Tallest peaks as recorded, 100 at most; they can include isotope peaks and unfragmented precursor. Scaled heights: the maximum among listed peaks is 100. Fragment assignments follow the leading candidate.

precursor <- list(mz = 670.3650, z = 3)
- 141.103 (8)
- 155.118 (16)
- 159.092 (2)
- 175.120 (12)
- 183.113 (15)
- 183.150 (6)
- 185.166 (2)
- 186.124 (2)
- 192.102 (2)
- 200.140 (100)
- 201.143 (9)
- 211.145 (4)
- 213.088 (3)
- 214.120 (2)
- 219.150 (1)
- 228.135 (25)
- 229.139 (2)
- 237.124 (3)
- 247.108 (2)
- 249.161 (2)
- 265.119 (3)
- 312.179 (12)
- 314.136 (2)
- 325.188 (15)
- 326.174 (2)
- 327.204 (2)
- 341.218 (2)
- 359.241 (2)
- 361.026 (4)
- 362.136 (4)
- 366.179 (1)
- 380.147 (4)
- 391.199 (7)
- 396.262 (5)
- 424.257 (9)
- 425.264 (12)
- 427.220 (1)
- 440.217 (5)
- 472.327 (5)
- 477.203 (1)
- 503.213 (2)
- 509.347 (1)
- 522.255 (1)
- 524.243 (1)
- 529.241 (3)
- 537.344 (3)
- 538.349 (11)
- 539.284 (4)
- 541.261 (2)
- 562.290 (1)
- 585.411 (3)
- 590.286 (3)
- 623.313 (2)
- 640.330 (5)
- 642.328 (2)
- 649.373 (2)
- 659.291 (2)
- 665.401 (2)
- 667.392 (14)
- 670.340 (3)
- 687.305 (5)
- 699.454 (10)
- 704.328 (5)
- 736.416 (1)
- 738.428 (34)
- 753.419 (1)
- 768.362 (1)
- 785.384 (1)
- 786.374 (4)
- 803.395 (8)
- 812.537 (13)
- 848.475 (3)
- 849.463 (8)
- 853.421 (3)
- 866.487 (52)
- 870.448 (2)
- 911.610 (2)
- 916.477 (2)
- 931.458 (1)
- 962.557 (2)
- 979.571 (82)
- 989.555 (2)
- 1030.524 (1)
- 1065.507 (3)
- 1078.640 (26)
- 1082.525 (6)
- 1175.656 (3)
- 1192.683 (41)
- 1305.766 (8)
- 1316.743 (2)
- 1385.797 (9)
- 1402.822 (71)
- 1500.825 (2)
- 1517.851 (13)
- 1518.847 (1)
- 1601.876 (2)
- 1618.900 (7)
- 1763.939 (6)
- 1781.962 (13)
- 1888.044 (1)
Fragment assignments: 175.12 y(1)+ +R, 312.18 y(2)+ +H, 425.26 y(3)+ +L, 538.35 y(4)+ +L, 667.39 y(5)+ +E, 738.43 y(6)+ +A, 866.49 y(7)+ +Q, 979.57 y(8)+ +L, 1078.64 y(9)+ +V, 1192.68 y(10)+ +N, 1305.77 y(11)+ +L, 1402.82 y(12)+ +P, 1517.85 y(13)+ +D, 1618.90 y(14)+ +T, 1781.96 y(15)+ +Y, 228.14 b(2)+ +NI, 391.20 b(3)+ +Y, 704.33 b(6)+ +TDP, 931.46 b(8)+ +LN, 1030.52 b(9)+ +V, 848.48 y(7)-H2O+, 849.46 y(7)-NH3+, 1175.66 y(10)-NH3+, 1385.80 y(12)-NH3+, 1500.83 y(13)-NH3+, 1601.88 y(14)-NH3+, 1763.94 y(15)-H2O+, 687.31 b(6)-NH3+, 200.14 a(2)+, 183.15 internal-PL-CO, 186.12 internal-NV-CO, 211.15 internal-PL, 213.09 internal-DP, 214.12 internal-NV, 237.12 internal-YT-CO, 247.11 internal-YT-H2O, 265.12 internal-YT, 314.14 internal-TDP, 325.19 internal-PLN, 326.17 internal-DPL, 327.20 internal-LNV, 341.22 internal-VLQ, 362.14 internal-YTD-H2O, 380.15 internal-YTD, 424.26 internal-PLNV, 427.22 internal-TDPL, 440.22 internal-DPLN, 477.20 internal-YTDP, 537.34 internal-PLNVL, 665.40 internal-PLNVLQ, 201.14 a(2)+ M+1, 229.14 b(2)+ M+1, 1518.85 y(13)+ M+1
Peptide candidates: {"NIYTDPLNVLQAELLHR": "confident, 99%"}
Theoretical neutral mass: 2008.0742 Da | Precursor error: -0.5 ppm | Share of listed intensity explained: 80% | Backbone bonds with an ion: 15 of 16 | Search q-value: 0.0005

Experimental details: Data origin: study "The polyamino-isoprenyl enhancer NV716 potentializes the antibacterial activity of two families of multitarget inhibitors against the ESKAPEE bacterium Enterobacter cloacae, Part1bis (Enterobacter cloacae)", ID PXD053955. The material is from Enterobacter cloacae. The sample: strain: ATCC 23355; material: cell lysate; extract: streptavidin enrichment of click-labelled proteins. Proteins were subjected to digestion with trypsin. Spectrometer: Q Exactive Plus. Note that fragments of known charge are reported as if singly charged.